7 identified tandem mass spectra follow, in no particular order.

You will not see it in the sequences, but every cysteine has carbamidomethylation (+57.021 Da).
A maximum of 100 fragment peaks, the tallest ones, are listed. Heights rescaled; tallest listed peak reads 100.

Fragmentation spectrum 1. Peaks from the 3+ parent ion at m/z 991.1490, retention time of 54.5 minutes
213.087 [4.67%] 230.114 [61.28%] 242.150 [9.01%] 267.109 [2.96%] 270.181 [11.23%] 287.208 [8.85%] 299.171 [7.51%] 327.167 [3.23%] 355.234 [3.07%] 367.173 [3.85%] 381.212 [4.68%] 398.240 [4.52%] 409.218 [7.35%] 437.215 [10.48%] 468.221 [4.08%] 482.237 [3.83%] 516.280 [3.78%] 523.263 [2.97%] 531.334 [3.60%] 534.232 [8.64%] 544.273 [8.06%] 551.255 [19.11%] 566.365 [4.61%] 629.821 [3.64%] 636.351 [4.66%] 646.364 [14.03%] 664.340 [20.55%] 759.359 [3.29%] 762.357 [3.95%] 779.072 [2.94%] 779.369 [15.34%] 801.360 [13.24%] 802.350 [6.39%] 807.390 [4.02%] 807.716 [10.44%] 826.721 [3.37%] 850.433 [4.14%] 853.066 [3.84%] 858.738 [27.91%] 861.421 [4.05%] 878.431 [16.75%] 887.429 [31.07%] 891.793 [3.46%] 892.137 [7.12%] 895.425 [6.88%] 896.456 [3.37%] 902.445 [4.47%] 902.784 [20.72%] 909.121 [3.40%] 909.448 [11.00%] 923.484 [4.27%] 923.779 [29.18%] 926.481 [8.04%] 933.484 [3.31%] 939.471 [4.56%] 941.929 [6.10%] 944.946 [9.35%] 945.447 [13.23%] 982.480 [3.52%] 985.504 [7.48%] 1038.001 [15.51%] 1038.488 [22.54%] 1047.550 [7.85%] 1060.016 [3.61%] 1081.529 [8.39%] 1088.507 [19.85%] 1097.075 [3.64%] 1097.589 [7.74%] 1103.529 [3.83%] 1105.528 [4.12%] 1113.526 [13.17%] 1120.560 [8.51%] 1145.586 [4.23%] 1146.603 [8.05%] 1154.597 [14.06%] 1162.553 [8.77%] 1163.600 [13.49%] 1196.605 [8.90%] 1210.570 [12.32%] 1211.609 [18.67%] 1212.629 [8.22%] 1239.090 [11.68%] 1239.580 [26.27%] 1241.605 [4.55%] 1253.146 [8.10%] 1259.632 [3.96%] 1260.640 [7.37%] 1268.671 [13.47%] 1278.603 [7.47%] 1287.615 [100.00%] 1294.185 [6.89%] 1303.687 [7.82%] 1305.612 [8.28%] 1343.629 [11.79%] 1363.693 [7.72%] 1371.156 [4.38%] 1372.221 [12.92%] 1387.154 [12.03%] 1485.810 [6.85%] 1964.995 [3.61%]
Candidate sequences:
#1 VVAQPGPFTWDNLCQPLAESDDRLSR: 0.90
Modifications: only the fixed ones
Order not shown by the fragments: P7-F8, T9-W10, N12-Q15, P16-D21, R23-R26
Peak annotations: 531.33: y4 | 646.36: y5 | 629.82: y11++ | 887.43: y15++ | 944.95: y16++ | 1088.51: y18++ | 1210.57: y20++ | 1239.09: y21++ | 1287.62: y22++ | 1387.15: y24++ | 270.18: b3 | 398.24: b4 | 1241.61: y11-NH3 | 878.43: y15-H2O++ | 1278.60: y22-H2O++ | 381.21: b4-NH3 | 299.17: internal VAQ | 945.45: y16++ iso1

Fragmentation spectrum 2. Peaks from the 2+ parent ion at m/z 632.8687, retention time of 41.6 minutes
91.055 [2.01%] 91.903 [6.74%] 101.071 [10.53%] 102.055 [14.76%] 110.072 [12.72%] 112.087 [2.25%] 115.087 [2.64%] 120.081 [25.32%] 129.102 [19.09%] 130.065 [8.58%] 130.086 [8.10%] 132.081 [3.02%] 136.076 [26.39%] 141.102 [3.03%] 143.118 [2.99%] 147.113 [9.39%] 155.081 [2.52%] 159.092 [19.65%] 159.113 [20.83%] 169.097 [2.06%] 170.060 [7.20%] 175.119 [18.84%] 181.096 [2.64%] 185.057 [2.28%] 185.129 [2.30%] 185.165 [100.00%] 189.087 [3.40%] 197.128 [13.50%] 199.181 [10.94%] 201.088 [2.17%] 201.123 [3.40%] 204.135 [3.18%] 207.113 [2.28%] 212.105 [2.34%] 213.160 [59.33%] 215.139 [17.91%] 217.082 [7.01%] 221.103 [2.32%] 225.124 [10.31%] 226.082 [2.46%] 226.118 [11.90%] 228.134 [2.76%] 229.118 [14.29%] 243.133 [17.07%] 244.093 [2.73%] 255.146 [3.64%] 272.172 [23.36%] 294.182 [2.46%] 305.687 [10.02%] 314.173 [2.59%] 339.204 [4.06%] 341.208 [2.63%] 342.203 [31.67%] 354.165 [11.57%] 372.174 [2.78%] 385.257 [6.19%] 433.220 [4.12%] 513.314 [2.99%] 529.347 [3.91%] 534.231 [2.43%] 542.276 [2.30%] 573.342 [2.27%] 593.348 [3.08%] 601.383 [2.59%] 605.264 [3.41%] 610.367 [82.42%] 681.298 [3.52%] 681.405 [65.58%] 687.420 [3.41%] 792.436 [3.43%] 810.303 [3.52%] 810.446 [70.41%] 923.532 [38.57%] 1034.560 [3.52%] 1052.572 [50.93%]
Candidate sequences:
#1 LVELEAPQLPR: 0.98
Modifications: none
Order not shown by the fragments: L1-V2
Peak annotations: 175.12: y1 | 272.17: y2 | 385.26: y3 | 513.31: y4 | 610.37: y5 | 305.69: y5++ | 681.41: y6 | 341.21: y6++ | 810.45: y7 | 923.53: y8 | 1052.57: y9 | 213.16: b2 | 342.20: b3 | 255.15: y2-NH3 | 792.44: y7-H2O | 1034.56: y9-H2O | 185.17: a2 | 141.10: internal AP-CO | 169.10: internal AP | 201.09: internal EA | 201.12: internal VE-CO | 215.14: internal EL-CO | 225.12: internal EL-H2O | 226.12: internal PQ | 229.12: internal VE | 243.13: internal EL | 314.17: internal LEA | 339.20: internal PQL | 354.17: internal ELE-H2O | 372.17: internal ELE | 101.07: immonium Q | 102.06: immonium E | 112.09: immonium R-NH3

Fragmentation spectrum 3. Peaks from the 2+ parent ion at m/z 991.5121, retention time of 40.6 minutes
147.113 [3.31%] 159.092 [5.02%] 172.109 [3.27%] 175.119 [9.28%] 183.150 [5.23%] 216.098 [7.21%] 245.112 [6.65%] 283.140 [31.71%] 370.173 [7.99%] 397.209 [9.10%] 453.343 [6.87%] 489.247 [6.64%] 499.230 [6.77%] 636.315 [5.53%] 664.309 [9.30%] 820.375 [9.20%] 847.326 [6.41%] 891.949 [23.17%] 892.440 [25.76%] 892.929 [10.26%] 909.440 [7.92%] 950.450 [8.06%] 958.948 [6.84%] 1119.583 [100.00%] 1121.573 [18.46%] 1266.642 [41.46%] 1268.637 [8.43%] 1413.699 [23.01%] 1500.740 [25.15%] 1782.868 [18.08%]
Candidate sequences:
#1 AKPGQSFFPLTVNYQER: 0.90
Modifications: none
Order not shown by the fragments: A1-K2, P3-Q5, P9-L10, T11-E16
Peak annotations: 175.12: y1 | 909.44: y7 | 1119.58: y9 | 1266.64: y10 | 1413.70: y11 | 1500.74: y12 | 1782.87: y15 | 891.95: y15++ | 216.10: internal QS | 283.14: internal PGQ | 370.17: internal PGQS | 664.31: internal PGQSFF

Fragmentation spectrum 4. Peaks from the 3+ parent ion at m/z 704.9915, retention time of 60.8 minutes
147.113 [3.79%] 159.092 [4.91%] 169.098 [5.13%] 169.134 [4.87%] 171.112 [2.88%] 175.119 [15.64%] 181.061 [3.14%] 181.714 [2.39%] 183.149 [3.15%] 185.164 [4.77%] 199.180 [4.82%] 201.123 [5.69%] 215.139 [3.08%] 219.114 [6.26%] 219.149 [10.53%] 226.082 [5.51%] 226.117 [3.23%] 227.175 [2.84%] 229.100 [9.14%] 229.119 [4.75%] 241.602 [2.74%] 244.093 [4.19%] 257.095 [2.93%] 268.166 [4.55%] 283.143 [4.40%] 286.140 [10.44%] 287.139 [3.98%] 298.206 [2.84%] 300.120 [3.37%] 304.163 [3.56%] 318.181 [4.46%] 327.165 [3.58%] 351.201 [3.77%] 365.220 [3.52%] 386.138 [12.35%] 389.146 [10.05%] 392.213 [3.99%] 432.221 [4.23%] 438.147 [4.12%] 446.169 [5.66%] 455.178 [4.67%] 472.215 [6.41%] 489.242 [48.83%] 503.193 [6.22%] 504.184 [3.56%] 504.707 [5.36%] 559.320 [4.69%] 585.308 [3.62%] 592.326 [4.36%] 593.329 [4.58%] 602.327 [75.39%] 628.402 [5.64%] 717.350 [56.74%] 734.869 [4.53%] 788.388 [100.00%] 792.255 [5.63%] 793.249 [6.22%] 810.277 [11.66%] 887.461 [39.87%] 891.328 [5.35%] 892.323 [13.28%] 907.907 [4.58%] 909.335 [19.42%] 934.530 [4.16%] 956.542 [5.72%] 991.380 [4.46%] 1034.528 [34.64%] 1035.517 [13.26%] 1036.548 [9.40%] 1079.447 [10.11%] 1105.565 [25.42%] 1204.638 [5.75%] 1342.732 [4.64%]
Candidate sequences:
#1 ENYGGCEVVAFVADIGQER: 0.99
Modifications: only the fixed ones
Order not shown by the fragments: E1-N2, Y3-E7
Peak annotations: 175.12: y1 | 304.16: y2 | 432.22: y3 | 489.24: y4 | 602.33: y5 | 717.35: y6 | 788.39: y7 | 887.46: y8 | 1034.53: y9 | 1105.57: y10 | 1204.64: y11 | 244.09: b2 | 810.28: b7 | 909.34: b8 | 1079.45: b10 | 287.14: y2-NH3 | 472.22: y4-NH3 | 226.08: b2-H2O | 389.15: b3-H2O | 446.17: b4-H2O | 503.19: b5-H2O | 792.26: b7-H2O | 793.25: b7-NH3 | 891.33: b8-H2O | 892.32: b8-NH3 | 991.38: b9-NH3 | 171.11: internal VA | 201.12: internal EV-CO | 219.11: internal AF | 229.12: internal EV | 286.14: internal VAD | 318.18: internal VAF | 438.15: internal YGGC

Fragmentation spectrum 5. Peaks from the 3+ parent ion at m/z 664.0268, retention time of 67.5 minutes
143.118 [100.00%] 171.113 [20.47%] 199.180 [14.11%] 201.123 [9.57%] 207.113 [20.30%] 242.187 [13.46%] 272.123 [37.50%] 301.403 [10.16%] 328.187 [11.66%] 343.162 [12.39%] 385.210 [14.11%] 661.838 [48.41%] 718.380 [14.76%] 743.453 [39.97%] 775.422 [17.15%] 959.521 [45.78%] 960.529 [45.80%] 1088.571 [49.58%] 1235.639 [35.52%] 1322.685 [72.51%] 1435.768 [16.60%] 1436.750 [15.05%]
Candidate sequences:
#1 GLGDVLISFESEVNNIRK: 0.90
Modifications: none
Order not shown by the fragments: G1-L2, G3-D4, V5-L6, S11-E12, V13-K18
Peak annotations: 743.45: y6 | 959.52: y8 | 1088.57: y9 | 1235.64: y10 | 1322.69: y11 | 661.84: y11++ | 1435.77: y12 | 718.38: y12++ | 171.11: b2 | 343.16: b4 | 143.12: a2 | 201.12: internal IS | 272.12: internal GDV | 328.19: internal DVL | 385.21: internal LGDV | 960.53: y8 iso1

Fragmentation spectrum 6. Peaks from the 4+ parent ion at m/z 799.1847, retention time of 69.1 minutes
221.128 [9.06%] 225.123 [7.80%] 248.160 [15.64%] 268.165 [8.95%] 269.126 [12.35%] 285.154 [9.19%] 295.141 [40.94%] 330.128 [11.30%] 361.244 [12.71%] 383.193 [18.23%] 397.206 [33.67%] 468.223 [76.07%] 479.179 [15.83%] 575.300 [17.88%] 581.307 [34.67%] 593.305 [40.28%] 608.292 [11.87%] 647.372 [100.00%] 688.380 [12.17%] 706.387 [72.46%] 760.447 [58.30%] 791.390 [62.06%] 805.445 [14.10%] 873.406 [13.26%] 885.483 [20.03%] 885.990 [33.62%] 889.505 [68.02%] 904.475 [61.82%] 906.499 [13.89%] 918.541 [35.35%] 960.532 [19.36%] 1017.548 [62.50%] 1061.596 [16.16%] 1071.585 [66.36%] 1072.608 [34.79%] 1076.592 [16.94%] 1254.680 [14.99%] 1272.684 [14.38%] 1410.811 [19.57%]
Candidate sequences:
#1 EALTFDDVLLVPAHSTVLPNTAELGTQLTK: 0.90
Modifications: none
Order not shown by the fragments: E1-L18, P19-N20, G25-Q27, T29-K30
Peak annotations: 248.16: y2 | 361.24: y3 | 647.37: y6 | 760.45: y7 | 889.51: y8 | 960.53: y9 | 1061.60: y10 | 1272.68: y12 | 1254.68: y12-H2O | 397.21: b4-H2O | 873.41: b8-H2O | 268.17: internal VPA | 330.13: internal DDV | 479.18: internal TFDD | 593.31: internal PAHSTV

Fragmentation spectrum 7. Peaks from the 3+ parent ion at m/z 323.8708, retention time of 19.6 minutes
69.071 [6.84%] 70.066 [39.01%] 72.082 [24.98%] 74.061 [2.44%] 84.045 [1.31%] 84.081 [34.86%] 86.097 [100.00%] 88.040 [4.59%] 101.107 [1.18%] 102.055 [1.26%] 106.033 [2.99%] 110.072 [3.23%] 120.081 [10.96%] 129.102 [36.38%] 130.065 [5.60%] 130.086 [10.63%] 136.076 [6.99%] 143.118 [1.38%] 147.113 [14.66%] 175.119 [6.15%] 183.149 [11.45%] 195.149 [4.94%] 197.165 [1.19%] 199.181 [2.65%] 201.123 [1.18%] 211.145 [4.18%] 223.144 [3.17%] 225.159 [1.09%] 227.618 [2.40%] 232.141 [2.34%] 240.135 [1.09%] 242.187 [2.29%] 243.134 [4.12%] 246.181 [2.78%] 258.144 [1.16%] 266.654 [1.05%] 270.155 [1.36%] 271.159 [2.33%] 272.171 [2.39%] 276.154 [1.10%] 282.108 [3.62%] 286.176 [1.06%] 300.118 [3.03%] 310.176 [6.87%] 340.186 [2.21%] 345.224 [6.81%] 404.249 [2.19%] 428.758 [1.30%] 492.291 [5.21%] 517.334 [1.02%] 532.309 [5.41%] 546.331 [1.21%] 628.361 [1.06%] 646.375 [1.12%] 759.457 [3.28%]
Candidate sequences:
#1 IPLELKEK: 0.99
Modifications: none
Order not shown by the fragments: none
Peak annotations: 147.11: y1 | 74.06: y1++ | 276.15: y2 | 404.25: y3 | 517.33: y4 | 646.38: y5 | 759.46: y6 | 428.76: y7++ | 286.18: y7+++ | 211.15: b2 | 129.10: y1-H2O | 130.09: y1-NH3 | 258.14: y2-H2O | 130.07: y2-NH3++ | 628.36: y5-H2O | 183.15: a2 | 242.19: internal LK | 243.13: internal LE | 340.19: internal PLE | 70.07: immonium P | 84.05: immonium E-H2O | 84.08: immonium K-NH3 | 86.10: immonium L/I | 101.11: immonium K | 102.06: immonium E

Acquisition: Enzymatic digestion was performed using trypsin. Instrument: Q Exactive HF, HCD.